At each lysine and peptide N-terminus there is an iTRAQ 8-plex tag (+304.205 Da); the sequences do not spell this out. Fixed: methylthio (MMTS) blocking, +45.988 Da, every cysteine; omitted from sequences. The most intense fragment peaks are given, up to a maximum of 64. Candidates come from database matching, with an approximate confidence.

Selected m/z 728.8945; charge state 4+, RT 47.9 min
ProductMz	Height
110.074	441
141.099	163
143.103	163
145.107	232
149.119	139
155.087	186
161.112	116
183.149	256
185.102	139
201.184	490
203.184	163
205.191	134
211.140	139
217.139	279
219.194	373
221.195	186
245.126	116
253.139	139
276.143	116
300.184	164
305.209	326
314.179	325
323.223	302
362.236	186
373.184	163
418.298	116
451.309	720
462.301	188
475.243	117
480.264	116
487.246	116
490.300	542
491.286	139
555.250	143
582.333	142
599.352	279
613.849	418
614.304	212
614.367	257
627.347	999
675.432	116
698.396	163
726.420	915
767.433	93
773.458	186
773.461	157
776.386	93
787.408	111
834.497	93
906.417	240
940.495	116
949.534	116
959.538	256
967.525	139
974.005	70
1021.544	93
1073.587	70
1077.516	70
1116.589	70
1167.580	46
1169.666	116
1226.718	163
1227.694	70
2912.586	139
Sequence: GQHVPGSPFQFTVGPLGEGGAHK
Conf.: probable, 90%
Calculated mass: 2911.5554 Da | Mass error: -2.2 ppm | Intensity explained: 44% | Backbone bonds with an ion: 10 of 22 | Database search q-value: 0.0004 | Neutral mass: 2911.549 Da
Ion assignments:
b3+	627.347
b4+	726.420
y1+	451.309
b2+	490.300
immonium H	110.074
y10++	613.849
b3++	314.179
a3+	599.352
y7+	959.538
a2+	462.301
b1+	362.236
y5+	773.458
b7+	967.525
internal-PF	245.126
y7++	480.264
b7-H2O+	949.534
y9+	1169.666

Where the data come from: Taxon: Homo sapiens. The study examines how the proteome of the human lung adenocarcinoma cell line Calu-3 changes on SARS-CoV-2 infection. Infection was done with and without calpeptin, a cysteine protease inhibitor that acts on the viral protease Mpro and on host cathepsin L and calpain. Each sample was fractionated, apparently by cation exchange, and the fractions were analysed by LC-MS/MS. Recorded for this sample: strain: Calu-3; material: cells. Protease for the digest: trypsin. Instrument for these spectra: TripleTOF 5600.